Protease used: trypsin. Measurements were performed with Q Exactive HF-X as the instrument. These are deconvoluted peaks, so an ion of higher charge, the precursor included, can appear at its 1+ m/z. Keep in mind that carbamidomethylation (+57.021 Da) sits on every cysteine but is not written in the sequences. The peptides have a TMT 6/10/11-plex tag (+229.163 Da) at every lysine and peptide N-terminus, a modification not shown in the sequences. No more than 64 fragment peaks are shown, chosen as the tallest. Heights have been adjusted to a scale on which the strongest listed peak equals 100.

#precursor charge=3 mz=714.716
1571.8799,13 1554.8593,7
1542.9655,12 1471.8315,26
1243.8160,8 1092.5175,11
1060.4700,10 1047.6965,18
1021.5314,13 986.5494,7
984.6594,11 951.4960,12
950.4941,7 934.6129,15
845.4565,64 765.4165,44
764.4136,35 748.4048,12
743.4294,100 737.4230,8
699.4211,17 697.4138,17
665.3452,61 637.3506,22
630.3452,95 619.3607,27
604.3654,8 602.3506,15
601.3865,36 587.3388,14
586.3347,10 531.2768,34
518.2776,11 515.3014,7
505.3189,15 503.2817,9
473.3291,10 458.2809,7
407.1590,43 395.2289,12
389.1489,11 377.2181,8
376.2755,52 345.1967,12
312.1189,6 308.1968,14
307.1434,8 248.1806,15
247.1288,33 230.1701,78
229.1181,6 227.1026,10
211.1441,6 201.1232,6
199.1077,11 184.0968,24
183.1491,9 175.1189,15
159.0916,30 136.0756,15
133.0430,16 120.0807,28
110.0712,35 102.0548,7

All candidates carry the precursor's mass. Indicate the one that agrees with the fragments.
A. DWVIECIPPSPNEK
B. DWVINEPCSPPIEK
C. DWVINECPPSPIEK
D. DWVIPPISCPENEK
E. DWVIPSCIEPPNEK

Pick D, DWVIPPISCPENEK. b and y ions with a match: 7 for A, 6 for B, 6 for C, 10 for D and 7 for E.

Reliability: very strong, 99%
Annotation: Imm-E (102.0548); Imm-C(cam) (133.0430); Imm-W (159.0916); cleaved tag (230.1701); internal IPP (308.1968); b(1) (345.1967); y(1) (376.2755); internal PPIS (395.2289); a(2) (503.2817); y(2) (505.3189); b(2) (531.2768); a(3) (602.3506); y(3) (619.3607); b(3) (630.3452); b(4) (743.4294); y(4) (748.4048); y(5) (845.4565); y(7) (1092.5175)